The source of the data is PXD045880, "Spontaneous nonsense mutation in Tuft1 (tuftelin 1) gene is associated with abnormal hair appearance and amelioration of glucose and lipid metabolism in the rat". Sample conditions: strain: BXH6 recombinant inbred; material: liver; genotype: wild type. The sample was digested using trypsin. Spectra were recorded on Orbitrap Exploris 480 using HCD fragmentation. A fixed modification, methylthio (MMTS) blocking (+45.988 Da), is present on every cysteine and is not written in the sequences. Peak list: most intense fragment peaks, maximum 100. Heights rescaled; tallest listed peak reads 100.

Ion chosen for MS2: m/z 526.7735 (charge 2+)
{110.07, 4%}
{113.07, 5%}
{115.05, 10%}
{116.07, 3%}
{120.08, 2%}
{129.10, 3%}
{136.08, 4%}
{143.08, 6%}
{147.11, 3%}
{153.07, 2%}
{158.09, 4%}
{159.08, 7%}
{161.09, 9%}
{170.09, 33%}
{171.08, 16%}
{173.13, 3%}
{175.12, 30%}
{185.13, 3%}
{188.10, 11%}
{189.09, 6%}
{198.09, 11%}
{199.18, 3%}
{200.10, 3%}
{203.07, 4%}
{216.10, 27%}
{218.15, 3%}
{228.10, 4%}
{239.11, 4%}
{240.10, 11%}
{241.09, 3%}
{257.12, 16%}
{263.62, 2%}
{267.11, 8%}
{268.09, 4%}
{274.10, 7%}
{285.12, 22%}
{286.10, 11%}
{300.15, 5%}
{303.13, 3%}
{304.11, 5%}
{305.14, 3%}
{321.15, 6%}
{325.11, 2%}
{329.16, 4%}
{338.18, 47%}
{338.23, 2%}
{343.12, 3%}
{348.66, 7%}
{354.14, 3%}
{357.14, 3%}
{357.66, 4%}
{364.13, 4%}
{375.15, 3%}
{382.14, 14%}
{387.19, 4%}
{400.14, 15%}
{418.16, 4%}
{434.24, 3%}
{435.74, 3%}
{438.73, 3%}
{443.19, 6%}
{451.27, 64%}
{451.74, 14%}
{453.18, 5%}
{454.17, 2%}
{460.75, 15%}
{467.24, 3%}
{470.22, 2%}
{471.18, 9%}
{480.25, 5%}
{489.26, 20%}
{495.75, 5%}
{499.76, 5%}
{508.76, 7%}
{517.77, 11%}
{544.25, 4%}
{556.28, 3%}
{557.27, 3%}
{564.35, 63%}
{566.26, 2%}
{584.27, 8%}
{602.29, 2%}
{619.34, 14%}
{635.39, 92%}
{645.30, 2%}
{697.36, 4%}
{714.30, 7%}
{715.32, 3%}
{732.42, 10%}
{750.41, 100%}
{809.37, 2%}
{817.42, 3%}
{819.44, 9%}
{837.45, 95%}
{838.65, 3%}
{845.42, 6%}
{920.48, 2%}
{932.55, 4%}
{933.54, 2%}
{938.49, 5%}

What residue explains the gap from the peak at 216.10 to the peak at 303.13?
The separation is 87.03, consistent with serine (S) at residue mass 87.03.

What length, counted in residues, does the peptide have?
It contains 10 residues.

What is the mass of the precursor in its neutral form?
The expression (m/z − 1.00728) × 2 evaluates to 1051.532 Da.

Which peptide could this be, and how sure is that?
GGTSDALLYR, probability 99%

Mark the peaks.
y6 (750.41) | y7 (837.45) | y5 (635.39) | y3 (451.27) | y4 (564.35) | y2 (338.18) | y1 (175.12) | b3 (216.10) | b4-H2O (285.12) | y9-H2O(2+) (489.26) | int TS-H2O (171.08) | y8-H2O(2+) (460.75) | b5-H2O (400.14) | a3 (188.10) | b3-H2O (198.09) | int TSD-H2O (286.10) | p-H2O(2+) (517.77) | b2 (115.05) | b6-H2O (471.18) | int TS-CO (161.09) | y7-H2O (819.44) | b7-H2O (584.27) | int SDA (274.10) | int GT (159.08) | int TS (189.09) | y2-NH3 (321.15) | y8 (938.49) | int DAL (300.15) | int TSD (304.11) | y1-NH3 (158.09) | b5 (418.16) | int SD (203.07) | imm Y (136.08) | int SDAL (387.19) | b8-H2O (697.36) | y3-NH3 (434.24) | b4 (303.13) | int AL (185.13) | int TSDA (375.15) | y8-H2O (920.48)

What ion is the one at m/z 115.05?
The signal at m/z 115.05 is annotated b2: the first 2 residues (GG), charge 1+.